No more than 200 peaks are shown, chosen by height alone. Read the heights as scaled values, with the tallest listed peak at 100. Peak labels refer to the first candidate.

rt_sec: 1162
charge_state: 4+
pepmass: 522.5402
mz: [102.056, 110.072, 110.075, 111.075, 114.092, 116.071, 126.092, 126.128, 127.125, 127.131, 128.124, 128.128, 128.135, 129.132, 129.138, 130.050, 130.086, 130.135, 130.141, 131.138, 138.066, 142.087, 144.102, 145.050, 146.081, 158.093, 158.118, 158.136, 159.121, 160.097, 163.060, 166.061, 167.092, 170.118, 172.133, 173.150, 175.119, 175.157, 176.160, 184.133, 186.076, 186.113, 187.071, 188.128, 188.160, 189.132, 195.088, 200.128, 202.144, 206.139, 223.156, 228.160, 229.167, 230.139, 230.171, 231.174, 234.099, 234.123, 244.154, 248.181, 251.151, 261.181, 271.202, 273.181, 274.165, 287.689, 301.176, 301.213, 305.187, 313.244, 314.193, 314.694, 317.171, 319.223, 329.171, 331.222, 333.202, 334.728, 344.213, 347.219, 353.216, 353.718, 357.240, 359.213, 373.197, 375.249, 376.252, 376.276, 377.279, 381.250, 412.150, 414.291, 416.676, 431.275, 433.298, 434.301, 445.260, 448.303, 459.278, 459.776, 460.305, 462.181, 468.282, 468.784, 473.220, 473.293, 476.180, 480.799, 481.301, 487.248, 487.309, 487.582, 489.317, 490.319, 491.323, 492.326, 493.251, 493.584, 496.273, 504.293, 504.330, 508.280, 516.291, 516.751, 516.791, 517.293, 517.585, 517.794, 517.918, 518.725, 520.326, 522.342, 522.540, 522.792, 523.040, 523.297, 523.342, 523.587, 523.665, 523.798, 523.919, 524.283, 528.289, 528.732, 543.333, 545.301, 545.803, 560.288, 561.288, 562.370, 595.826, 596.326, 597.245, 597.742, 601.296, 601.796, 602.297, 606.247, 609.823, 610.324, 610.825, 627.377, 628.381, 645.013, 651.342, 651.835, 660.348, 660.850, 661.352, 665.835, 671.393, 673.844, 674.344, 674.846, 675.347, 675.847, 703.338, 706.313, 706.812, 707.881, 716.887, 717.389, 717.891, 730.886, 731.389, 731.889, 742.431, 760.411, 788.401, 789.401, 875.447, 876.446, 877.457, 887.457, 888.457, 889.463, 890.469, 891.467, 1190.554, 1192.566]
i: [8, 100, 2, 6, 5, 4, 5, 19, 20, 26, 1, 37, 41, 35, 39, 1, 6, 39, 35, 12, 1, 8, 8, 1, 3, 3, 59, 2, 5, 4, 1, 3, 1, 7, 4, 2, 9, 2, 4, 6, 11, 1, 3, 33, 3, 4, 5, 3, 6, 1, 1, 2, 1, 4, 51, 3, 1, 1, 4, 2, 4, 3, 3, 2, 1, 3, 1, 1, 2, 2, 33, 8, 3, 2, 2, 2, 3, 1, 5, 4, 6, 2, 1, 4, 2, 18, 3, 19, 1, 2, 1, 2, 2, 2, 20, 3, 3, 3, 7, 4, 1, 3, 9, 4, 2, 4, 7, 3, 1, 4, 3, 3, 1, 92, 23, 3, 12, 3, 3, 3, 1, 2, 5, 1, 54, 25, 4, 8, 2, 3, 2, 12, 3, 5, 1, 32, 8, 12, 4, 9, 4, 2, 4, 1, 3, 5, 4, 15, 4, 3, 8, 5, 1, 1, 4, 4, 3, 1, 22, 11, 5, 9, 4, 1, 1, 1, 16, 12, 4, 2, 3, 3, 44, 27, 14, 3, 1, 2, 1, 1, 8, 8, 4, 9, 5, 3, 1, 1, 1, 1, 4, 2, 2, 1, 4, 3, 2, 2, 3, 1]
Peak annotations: 102.056 imm. E, 110.072 imm. H, 111.075 imm. H isotope, 126.128 reporter ion, 127.125 reporter ion, 127.131 reporter ion, 128.124 reporter ion, 128.128 reporter ion, 128.135 reporter ion, 129.132 reporter ion, 129.138 reporter ion, 130.135 reporter ion, 130.141 reporter ion, 131.138 reporter ion, 167.092 int HG-CO, 187.071 int GE, 195.088 int HG, 223.156 int LH-CO, 230.171 whole tag, 231.174 whole tag isotope, 251.151 int LH, 314.193 y4²⁺, 314.694 y4²⁺ isotope, 344.213 b1, 376.276 y1, 377.279 y1 isotope, 433.298 y2, 434.301 y2 isotope, 445.260 b2, 459.278 b4²⁺, 459.776 b4²⁺ isotope, 473.293 y3-NH3, 490.319 y3, 491.323 y3 isotope, 492.326 y3 2nd isotope, 508.280 b5-NH3²⁺, 516.791 b5²⁺, 517.293 b5²⁺ isotope, 517.794 b5²⁺ 2nd isotope, 522.540 precursor⁴⁺, 522.792 precursor⁴⁺ isotope, 523.040 precursor⁴⁺ 2nd isotope, 528.289 y8²⁺, 545.301 b6²⁺, 545.803 b6²⁺ isotope, 560.288 b3, 561.288 b3 isotope, 609.823 b7²⁺, 610.324 b7²⁺ isotope, 610.825 b7²⁺ 2nd isotope, 627.377 y4, 628.381 y4 isotope, 665.835 b8-NH3²⁺, 674.344 b8²⁺, 674.846 b8²⁺ isotope, 675.347 b8²⁺ 2nd isotope, 675.847 b8²⁺ 3rd isotope, 730.886 b9²⁺, 731.389 b9²⁺ isotope, 731.889 b9²⁺ 2nd isotope
Top candidate: [+229.1629]-NTDK[+229.1629]N[+0.9840]GEELHGGK[+229.1629]
Match probability: 99%
Theoretical neutral mass: 2086.1263 Da
Intensity explained: 62%
Bonds covered: 12 of 12
Neutral mass: 2086.132 Da

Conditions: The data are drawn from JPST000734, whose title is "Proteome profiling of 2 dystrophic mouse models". The sample analysed here came from Mus musculus. Sample details: strain: C57BL/6 background; material: tibialis anterior muscle; health: mixed: healthy and Duchenne muscular dystrophy models; time: 16 weeks of age; multiplexed genotypes: wild type, mdx, mdx52 (3 mice each); fraction: IEF fraction 64. The proteins had been digested by trypsin. Measured on Q Exactive (HCD).